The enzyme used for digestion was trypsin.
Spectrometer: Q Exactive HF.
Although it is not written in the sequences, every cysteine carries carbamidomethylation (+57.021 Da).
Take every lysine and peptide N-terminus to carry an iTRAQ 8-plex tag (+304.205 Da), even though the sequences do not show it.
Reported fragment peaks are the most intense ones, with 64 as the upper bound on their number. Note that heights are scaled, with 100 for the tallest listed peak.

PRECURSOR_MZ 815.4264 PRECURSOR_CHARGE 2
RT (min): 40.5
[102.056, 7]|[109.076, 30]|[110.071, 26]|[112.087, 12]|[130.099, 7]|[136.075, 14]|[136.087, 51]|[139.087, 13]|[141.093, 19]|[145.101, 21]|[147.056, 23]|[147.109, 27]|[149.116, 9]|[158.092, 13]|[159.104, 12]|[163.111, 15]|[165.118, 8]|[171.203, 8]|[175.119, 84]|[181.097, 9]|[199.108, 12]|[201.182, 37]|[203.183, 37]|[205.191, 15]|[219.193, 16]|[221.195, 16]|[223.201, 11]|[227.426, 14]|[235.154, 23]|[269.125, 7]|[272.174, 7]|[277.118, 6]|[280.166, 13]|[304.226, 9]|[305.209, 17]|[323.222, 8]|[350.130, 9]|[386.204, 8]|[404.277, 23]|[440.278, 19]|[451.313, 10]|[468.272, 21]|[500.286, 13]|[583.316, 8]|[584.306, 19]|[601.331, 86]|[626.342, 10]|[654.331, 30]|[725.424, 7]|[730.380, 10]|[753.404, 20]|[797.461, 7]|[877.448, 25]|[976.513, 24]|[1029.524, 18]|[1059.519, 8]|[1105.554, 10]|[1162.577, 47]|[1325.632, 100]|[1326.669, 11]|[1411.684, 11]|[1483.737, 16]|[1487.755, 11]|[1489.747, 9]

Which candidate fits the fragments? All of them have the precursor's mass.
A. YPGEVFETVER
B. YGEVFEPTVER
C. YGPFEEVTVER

B
Ion types: b and y; matched: 4 for A, 12 for B and 5 for C.

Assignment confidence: 99%
Fragment annotation: {"102.056": "imm E", "112.087": "imm R-NH3", "136.075": "imm Y", "158.092": "y1-NH3", "175.119": "y1", "386.204": "y3-NH3", "440.278": "a1", "468.272": "b1", "583.316": "y5-H2O", "584.306": "y5-NH3", "601.331": "y5", "626.342": "a3", "654.331": "b3", "730.380": "y6", "753.404": "b4", "877.448": "y7", "976.513": "y8", "1029.524": "b6", "1105.554": "y9", "1162.577": "y10", "1326.669": "b9"}